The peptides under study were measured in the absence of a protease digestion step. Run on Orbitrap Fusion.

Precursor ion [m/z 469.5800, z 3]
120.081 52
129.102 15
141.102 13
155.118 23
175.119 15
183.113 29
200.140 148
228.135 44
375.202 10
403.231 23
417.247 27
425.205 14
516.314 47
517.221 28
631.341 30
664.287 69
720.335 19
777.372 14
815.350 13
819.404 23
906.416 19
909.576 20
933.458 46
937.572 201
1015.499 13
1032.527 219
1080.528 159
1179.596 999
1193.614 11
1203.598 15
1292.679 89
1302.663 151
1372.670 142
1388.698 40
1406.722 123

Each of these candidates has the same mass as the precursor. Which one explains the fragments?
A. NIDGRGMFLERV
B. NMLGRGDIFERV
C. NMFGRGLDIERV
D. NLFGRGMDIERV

Option D: NLFGRGMDIERV. How many b and y ions match? 5 for A, 2 for B, 4 for C and 9 for D.

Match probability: 99%
Annotated peaks: immonium F 120.081, a2 200.140, b2 228.135, b3 375.202, y3 403.231, y4 516.314, y5 631.341, y7 819.404, y9-NH3 1015.499, y9 1032.527, y10 1179.596, y11 1292.679, precursor 1406.722